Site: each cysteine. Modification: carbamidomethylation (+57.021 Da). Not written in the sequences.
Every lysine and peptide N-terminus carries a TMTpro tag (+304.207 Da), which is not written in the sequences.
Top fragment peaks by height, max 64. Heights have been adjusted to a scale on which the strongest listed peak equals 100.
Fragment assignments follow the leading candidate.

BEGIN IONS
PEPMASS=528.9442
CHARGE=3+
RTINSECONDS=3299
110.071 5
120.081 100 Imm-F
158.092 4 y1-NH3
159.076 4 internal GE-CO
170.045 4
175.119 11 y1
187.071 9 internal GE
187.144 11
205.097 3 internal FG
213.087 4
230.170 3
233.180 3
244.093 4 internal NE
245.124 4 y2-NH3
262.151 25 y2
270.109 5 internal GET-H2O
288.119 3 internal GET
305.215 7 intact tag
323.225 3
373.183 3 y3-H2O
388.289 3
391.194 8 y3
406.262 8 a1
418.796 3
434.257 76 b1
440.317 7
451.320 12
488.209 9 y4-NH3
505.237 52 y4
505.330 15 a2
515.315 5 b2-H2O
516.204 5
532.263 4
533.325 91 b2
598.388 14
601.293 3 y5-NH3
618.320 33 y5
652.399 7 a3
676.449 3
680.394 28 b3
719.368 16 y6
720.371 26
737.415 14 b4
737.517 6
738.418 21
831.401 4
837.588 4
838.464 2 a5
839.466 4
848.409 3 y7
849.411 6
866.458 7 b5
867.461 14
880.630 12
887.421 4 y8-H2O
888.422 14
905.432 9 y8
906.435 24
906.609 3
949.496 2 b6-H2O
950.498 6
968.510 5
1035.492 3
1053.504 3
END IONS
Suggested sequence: EVFGETLNESR
P(correct): 0.99
Matched intensity: 71%
Cleavages seen: 10 of 10
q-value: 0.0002
Taxon: Rattus norvegicus
Precursor neutral mass: 1583.811 Da
Order taken from the database: none

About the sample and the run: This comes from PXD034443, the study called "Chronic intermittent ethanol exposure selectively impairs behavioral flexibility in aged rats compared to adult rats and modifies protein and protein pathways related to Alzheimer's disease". The sample under study is from Rattus norvegicus. Conditions of this sample: material: hippocampus; time: aged (70 weeks old at start); tmt mix: ethanol gavage and water gavage rats; fraction: 16. Digestion enzyme: trypsin. Acquisition was done on Q Exactive HF.